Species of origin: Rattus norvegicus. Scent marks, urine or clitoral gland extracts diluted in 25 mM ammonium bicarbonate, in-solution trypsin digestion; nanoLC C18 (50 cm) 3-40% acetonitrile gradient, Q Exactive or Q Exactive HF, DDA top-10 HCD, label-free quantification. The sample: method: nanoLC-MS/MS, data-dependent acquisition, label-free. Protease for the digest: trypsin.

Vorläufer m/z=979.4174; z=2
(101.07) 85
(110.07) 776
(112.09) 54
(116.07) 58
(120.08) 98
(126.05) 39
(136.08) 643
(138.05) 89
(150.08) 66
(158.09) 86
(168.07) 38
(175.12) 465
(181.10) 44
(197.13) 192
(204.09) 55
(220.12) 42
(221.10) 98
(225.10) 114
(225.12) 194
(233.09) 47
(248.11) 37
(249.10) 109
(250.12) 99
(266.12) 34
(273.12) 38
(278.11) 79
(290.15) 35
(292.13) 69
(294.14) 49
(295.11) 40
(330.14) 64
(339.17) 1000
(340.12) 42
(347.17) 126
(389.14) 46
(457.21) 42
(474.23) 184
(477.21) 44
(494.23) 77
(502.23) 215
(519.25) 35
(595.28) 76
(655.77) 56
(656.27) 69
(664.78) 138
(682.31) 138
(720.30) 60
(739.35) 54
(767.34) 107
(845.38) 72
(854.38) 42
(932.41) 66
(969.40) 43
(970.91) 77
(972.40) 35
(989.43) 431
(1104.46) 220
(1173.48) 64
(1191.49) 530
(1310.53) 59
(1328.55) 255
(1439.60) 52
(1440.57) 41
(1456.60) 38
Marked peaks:
175.12 y1 +R
290.15 y2 +D
347.17 y3 +G
494.23 y4 +F
595.28 y5 +T
682.31 y6 +S
845.38 y7 +Y
932.41 y8 +S
989.43 y9 +G
1104.46 y10 +D
1191.49 y11 +S
1328.55 y12 +H
664.78 y12++
1456.60 y13 +Q
225.12 b2 +(pyro)-QL
339.17 b3 +N
502.23 b4 +Y
767.34 b6 +QH
854.38 b7 +S
969.40 b8 +D
158.09 y1-NH3
273.12 y2-NH3
330.14 y3-NH3
477.21 y4-NH3
972.40 y9-NH3
1173.48 y11-H2O
1310.53 y12-H2O
655.77 y12-H2O++
720.30 y13-NH3++
197.13 a2
474.23 a4
739.35 a6
970.91 prec-NH3++
225.10 int(HS)
250.12 int(NY-CO)
266.12 int(QH)
278.11 int(NY)
292.13 int(YQ)
340.12 int(HSD)
519.25 int(LNYQ)
101.07 immonium Q
110.07 immonium H
112.09 immonium R-NH3
120.08 immonium F
136.08 immonium Y
656.27 y12-H2O++ iso1
Sequences that fit:
  (pyro)-QLNYQHSDGSYSTFGDR: very strong
Modifications: cyclisation to pyroglutamate on the N-terminus
Formula: C84H116N24O31
Monoisotopic mass: 1956.8238 Da
Mass error: -1.8 ppm
Intensity explained: 88%
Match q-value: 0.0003
Neutral mass: 1956.820 Da
Residues the ladder does not order: Q1-L2